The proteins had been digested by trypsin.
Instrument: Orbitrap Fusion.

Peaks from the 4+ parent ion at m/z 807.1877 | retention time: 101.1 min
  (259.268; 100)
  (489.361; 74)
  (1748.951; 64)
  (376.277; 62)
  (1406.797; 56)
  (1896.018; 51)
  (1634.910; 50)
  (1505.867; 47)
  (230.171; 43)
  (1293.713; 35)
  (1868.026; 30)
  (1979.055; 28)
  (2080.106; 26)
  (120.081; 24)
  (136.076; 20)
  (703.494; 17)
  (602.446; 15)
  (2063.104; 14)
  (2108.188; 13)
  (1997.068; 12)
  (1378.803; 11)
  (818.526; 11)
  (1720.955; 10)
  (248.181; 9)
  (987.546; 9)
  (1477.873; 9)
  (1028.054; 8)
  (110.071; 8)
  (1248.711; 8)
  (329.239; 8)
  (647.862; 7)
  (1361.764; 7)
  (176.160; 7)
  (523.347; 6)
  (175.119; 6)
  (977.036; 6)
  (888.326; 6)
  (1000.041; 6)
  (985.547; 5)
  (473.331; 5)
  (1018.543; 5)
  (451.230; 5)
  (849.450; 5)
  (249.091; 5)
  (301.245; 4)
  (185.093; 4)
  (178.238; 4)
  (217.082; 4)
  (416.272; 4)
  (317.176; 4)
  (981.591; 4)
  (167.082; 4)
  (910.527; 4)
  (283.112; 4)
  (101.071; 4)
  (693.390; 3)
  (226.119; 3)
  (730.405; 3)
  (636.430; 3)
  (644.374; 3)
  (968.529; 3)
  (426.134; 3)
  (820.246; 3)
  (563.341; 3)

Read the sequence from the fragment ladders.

The precursor ion at m/z 807.1877 carries charge 4+, so its neutral mass is 3224.722 Da.

The y-ion series, read from the C-terminus, with a start of 19.018 (water plus a proton):
y1 376.277: +357.259 = K(+229.16)
y2 489.361: +113.084 = L/I
y3 602.446: +113.085 = L/I
y4 703.494: +101.048 = T
y5 818.526: +115.032 = D
y6 981.591: +163.065 = Y
From the last y ion to the intact peptide (MH+): 2244.14 = residues not identified by this step

b ions, from the N-terminus, starting at a proton (1.007):
b1 329.239: +328.232 = V with the terminal +229.16
b2 416.272: +87.033 = S
b3 563.341: +147.069 = F
b? 1293.713: +730.372 = residues not identified by this step
b? 1406.797: +113.084 = L/I
b? 1505.867: +99.070 = V
b? 1634.910: +129.043 = E
b? 1748.951: +114.041 = N
b? 1896.018: +147.067 = F
b? 1997.068: +101.050 = T

Across the two ladders, b 1997.068 to the complement of y 981.591: 248.08 = possibly M(+15.99) + T (order not shown)

These steps get as far as (+229.16)-VSF<gap 730.372>LVENFT<gap 248.08>YDTLLK(+229.16), leaving the gaps open. Leu and Ile weigh the same, so both are written L.

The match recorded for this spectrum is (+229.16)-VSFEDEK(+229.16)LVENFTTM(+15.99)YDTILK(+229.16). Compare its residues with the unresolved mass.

730.372 Da is EDEK(+229.16), whose residues add up to 730.370.
248.08 Da is TM(+15.99), whose residues add up to 248.083.
Its calculated mass is 3224.714 Da, and the precursor gives 3224.722.

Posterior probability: 0.99
Assignments: 120.081: immonium F; 136.076: immonium Y; 217.082: int. DT; 230.171: whole tag; 249.091: int. TM(+15.99); 301.245: a_1; 329.239: b_1; 376.277: y_1; 416.272: b_2; 426.134: int. M(+15.99)YD; 489.361: y_2; 563.341: b_3; 602.446: y_3; 703.494: y_4; 818.526: y_5; 981.591: y_6; 1293.713: b_7; 1378.803: a_8; 1406.797: b_8; 1477.873: a_9; 1505.867: b_9; 1634.910: b_10; 1720.955: a_11; 1748.951: b_11; 1868.026: a_12; 1896.018: b_12; 1979.055: b_13-H2O; 1997.068: b_13; 2080.106: b_14-H2O